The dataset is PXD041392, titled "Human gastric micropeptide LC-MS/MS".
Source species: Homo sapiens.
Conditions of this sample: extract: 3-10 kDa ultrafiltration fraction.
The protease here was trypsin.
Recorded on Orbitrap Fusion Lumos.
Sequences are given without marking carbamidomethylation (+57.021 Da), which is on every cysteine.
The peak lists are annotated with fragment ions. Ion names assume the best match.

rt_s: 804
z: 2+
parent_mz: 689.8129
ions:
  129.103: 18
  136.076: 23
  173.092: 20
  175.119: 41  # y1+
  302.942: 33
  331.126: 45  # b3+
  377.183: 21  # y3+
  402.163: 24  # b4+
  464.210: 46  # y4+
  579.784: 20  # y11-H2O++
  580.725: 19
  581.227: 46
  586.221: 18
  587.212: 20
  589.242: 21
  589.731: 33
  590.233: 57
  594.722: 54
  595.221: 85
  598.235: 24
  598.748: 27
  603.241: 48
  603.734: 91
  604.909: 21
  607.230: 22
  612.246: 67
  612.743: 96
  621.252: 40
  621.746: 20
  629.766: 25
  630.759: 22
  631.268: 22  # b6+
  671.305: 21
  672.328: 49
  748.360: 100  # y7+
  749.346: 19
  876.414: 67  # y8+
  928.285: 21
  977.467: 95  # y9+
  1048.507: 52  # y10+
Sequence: SDQATQGNISSDR
Match probability: 0.99
Error: -0.6 ppm
Source protein: Sister chromatid cohesion protein PDS5 homolog A (PDS5A, Q29RF7)
Residues: 1223-1235
Protein's organism: Homo sapiens
Precursor neutral mass: 1377.611 Da